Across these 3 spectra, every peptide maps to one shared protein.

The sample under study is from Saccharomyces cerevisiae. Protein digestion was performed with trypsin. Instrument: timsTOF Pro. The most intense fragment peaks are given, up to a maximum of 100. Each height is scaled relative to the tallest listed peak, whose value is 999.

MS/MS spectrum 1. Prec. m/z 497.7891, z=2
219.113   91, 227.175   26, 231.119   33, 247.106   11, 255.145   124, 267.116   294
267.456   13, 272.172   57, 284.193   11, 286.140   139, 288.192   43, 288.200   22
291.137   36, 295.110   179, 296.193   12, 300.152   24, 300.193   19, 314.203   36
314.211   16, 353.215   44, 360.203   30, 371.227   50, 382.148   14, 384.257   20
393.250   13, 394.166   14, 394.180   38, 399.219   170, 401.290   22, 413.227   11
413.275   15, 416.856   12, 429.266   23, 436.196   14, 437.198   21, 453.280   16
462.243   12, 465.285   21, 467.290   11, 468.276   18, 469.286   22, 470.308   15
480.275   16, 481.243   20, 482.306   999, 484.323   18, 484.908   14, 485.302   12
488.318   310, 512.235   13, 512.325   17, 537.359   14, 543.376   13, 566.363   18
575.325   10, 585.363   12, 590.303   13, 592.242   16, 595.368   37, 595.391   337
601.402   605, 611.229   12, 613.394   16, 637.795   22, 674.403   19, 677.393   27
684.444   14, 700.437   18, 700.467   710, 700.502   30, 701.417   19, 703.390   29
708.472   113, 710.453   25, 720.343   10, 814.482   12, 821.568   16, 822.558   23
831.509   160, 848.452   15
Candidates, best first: {"YMVISILR": "secure"}
Fragment annotation:
288.200: y2
401.290: y3
488.318: y4
601.402: y5
700.467: y6
831.509: y7
295.110: b2
394.180: b3
384.257: y3-NH3
470.308: y4-H2O
814.482: y7-NH3
267.116: a2
227.175: internal IL
300.193: internal VIS
413.275: internal VISI

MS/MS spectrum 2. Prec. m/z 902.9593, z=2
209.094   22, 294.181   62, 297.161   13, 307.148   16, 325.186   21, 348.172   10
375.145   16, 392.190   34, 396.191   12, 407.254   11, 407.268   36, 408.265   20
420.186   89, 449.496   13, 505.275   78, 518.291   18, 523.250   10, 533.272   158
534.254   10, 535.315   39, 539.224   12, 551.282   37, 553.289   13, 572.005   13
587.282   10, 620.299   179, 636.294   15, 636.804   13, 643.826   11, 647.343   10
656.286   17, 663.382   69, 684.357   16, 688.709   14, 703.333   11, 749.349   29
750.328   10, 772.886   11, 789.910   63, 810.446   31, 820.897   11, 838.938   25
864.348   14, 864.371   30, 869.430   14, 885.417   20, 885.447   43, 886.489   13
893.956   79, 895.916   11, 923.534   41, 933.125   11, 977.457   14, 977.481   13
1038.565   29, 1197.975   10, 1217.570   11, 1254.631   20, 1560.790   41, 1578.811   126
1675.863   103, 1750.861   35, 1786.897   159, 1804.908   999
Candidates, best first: {"EPPNLSEDLFQQLFK": "secure"}
Fragment annotation:
294.181: y2
407.268: y3
663.382: y5
810.446: y6
923.534: y7
1038.565: y8
1254.631: y10
684.357: y11^2+
1578.811: y13
789.910: y13^2+
1675.863: y14
551.282: b5
518.291: y4-NH3
1560.790: y13-H2O
209.094: b2-H2O
420.186: b4-H2O
533.272: b5-H2O
534.254: b5-NH3
620.299: b6-H2O
749.349: b7-H2O
750.328: b7-NH3
864.371: b8-H2O
977.457: b9-H2O
893.956: precursor-H2O^2+
1804.908: precursor
325.186: internal PNL
656.286: internal PNLSED

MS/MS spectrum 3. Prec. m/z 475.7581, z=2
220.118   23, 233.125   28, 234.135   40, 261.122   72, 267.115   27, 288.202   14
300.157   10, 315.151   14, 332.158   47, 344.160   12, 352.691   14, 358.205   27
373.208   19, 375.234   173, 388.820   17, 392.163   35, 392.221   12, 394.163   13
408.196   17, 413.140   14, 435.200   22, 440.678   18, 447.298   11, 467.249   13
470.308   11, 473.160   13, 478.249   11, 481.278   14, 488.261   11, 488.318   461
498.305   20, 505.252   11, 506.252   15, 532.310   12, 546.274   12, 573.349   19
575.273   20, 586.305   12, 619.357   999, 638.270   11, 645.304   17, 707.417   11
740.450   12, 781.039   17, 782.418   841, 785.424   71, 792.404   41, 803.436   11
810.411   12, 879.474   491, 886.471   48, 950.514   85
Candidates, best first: {"APYMISLR": "secure"}
Fragment annotation:
288.202: y2
375.234: y3
488.318: y4
619.357: y5
782.418: y6
879.474: y7
332.158: b3
358.205: y3-NH3
470.308: y4-H2O
645.304: b6-H2O
467.249: precursor-NH3^2+
950.514: precursor
261.122: internal PY
392.163: internal PYM
408.196: internal YMI

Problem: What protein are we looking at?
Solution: Chromatin structure-remodeling complex subunit RSC9 (RSC9, Q03124).

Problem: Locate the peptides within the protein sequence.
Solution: APYMISLR (111-118), YMVISILR (257-264), EPPNLSEDLFQQLFK (374-388).

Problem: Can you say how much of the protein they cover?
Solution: Coverage: 31 of 581 residues, 5%.